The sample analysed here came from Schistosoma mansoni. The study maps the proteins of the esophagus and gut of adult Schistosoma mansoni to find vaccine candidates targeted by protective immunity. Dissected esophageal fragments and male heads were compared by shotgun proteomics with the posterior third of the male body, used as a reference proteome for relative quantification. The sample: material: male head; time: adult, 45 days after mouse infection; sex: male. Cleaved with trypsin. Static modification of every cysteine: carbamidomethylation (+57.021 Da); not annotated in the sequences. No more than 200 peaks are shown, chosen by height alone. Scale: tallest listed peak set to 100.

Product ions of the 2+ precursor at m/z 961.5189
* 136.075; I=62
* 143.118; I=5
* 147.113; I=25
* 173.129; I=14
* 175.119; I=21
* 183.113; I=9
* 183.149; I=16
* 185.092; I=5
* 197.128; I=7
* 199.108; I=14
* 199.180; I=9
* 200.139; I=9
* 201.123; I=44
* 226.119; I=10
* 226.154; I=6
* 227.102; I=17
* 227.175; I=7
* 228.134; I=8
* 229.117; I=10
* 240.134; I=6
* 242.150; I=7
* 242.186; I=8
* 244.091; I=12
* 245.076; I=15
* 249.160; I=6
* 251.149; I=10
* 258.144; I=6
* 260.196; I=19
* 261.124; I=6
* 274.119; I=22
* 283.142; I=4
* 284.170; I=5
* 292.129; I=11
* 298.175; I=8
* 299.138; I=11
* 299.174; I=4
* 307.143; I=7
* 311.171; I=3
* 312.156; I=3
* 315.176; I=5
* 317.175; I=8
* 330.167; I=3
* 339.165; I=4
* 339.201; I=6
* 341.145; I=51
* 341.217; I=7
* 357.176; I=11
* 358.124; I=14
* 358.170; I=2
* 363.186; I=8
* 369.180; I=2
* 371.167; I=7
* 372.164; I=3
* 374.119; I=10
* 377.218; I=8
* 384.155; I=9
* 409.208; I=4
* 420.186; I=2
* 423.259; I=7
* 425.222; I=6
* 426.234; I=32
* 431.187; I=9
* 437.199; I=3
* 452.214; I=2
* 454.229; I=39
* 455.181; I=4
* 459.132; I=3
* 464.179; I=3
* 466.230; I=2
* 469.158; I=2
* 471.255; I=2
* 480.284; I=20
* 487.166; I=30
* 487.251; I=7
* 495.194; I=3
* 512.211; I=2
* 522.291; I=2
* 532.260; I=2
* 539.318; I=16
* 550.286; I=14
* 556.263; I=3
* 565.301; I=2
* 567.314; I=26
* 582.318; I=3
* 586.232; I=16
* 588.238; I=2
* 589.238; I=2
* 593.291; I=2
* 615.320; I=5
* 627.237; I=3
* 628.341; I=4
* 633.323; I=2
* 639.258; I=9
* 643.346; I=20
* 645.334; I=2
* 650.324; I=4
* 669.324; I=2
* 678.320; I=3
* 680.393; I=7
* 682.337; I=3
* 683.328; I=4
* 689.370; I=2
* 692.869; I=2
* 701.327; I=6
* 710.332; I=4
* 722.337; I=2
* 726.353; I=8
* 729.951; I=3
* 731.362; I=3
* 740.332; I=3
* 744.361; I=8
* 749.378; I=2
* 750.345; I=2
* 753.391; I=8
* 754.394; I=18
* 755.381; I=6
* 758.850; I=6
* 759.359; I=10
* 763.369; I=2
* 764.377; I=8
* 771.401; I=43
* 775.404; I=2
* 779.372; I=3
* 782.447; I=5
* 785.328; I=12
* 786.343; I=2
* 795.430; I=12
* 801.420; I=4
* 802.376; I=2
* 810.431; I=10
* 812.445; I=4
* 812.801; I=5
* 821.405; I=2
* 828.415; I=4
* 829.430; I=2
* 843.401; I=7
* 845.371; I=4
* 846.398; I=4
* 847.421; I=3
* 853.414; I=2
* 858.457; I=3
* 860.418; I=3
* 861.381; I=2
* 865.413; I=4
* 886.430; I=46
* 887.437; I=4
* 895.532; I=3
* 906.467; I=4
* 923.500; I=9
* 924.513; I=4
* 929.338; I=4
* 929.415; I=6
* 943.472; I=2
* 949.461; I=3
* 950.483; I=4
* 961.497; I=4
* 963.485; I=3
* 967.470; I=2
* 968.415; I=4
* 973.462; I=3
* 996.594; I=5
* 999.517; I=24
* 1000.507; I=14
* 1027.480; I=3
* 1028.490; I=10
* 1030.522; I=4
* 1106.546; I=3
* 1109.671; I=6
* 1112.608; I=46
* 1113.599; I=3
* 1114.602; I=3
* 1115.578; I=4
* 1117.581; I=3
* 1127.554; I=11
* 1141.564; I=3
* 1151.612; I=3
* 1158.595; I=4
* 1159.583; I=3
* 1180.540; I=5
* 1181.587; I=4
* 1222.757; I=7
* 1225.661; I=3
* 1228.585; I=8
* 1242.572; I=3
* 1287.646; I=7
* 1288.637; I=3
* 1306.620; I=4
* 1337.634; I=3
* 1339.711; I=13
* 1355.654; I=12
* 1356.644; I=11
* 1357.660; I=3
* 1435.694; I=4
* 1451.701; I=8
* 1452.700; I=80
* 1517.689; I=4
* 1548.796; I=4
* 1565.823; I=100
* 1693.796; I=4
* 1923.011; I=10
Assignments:
* 1565.823 = y13
* 136.075 = immonium Y
* 341.145 = internal PEN
* 1112.608 = y9
* 886.430 = y7
* 201.123 = a2
* 771.401 = y6
* 454.229 = internal PENI
* 567.314 = b10-H2O 2+
* 147.113 = y1
* 999.517 = y8
* 480.284 = y4
* 643.346 = y5
* 260.196 = y2
* 1339.711 = y11
* 357.176 = internal ENI
* 229.117 = b2
* 810.431 = b7
* 384.155 = internal YGY
* 242.186 = y2-H2O
* 423.259 = y3
* 341.217 = internal NIL
* 680.393 = internal PENILI
* 339.201 = b3-H2O
* 1548.796 = y13-NH3
* 339.165 = internal ENI-H2O
* 887.437 = y7 M+1
* 1151.612 = b10
* 1225.661 = y10
* 464.179 = internal DQYG
* 512.211 = internal QYGY
* 565.301 = b5-H2O
Suggested sequence: DLKPENILIDQYGYLK
Probability correct: 99%
Formula: C89H140N20O27
Calculated mass: 1921.0197 Da
Intensity explained: 38%
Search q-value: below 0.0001
From protein: cAMP-dependent protein kinase (C7DPD5)
Position in protein: 166-181
Observed mass: 1921.023 Da
Residues the ladder does not order: D1-L2, P4-E5